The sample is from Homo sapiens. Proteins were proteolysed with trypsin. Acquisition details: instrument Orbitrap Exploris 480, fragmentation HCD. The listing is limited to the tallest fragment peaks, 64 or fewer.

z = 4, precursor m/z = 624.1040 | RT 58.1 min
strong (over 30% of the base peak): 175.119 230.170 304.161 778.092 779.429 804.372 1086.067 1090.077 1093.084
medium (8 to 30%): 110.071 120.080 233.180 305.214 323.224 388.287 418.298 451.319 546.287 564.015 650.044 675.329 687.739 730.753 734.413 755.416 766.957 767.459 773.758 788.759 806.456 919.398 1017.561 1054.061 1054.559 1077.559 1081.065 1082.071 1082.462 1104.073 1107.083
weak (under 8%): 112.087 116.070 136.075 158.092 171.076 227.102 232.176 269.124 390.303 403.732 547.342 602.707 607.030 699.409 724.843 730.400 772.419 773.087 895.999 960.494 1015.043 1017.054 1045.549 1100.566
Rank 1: [TMTpro]-IEK[TMTpro]K[TMTpro]YDEELEER - 0.99
Modified residues: a TMTpro tag on the N-terminus, a TMTpro tag on K3 and a TMTpro tag on K4
Formula: C92[13C]21H184N20[15N]6O35
Explained intensity: 36%
Bonds covered: 10 of 11
Organism: Homo sapiens
Peaks accounted for: 112.087 [imm. R-NH3], 136.075 [imm. Y], 158.092 [y1-NH3], 175.119 [y1], 304.161 [y2], 305.214 [cleaved tag], 390.303 [a1], 418.298 [b1], 546.287 [y4], 547.342 [b2], 564.015 [b6^3+], 607.030 [b7^3+], 650.044 [b8^3+], 675.329 [y5], 687.739 [b9^3+], 730.753 [b10^3+], 804.372 [y6], 919.398 [y7], 1082.462 [y8]